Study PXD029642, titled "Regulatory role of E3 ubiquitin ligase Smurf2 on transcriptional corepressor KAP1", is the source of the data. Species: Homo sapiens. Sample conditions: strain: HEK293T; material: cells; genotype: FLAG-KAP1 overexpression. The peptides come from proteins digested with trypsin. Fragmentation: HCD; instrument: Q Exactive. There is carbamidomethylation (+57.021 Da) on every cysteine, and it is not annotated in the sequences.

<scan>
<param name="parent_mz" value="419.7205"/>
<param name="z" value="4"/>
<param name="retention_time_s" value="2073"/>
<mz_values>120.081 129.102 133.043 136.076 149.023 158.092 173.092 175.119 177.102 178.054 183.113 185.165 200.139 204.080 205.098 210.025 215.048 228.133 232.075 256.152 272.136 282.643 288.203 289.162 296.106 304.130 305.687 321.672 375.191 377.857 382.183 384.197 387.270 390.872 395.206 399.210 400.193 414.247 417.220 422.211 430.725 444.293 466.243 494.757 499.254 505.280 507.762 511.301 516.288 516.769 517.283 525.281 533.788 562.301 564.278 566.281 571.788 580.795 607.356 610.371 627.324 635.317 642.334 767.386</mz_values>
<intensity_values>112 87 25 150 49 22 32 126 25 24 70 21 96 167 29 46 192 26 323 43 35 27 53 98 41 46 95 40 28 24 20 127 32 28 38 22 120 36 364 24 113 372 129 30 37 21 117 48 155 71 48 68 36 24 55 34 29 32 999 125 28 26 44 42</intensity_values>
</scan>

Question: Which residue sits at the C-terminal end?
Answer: Arginine, written R.

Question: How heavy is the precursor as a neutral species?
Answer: Multiplying (m/z − 1.00728) by 4 gives a neutral mass of 1674.853 Da.

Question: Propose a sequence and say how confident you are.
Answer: KNYVHFAATQVQNR
ID confidence: 0.99

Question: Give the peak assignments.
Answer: y3 417.220 | y4 516.288 | Y immonium 136.076 | b8 2+ 466.243 | y1 175.119 | y3-NH3 400.193 | b9-H2O 2+ 507.762 | b7 2+ 430.725 | F immonium 120.081 | y2 289.162 | b9 2+ 516.769 | b5 642.334 | b5 2+ 321.672 | b6 2+ 395.206 | y2-NH3 272.136 | b10 2+ 580.795 | b10-H2O 2+ 571.788 | y5-NH3 627.324 | b7-NH3 2+ 422.211 | y3-H2O 399.210 | y1-NH3 158.092 | b4 505.280

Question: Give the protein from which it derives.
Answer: E3 ubiquitin-protein ligase TRIM33 (TRIM33, Q9UPN9), residues 334 to 347.

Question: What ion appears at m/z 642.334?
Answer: What appears at m/z 642.334 is b5, namely the first 5 residues (KNYVH), charge 1+.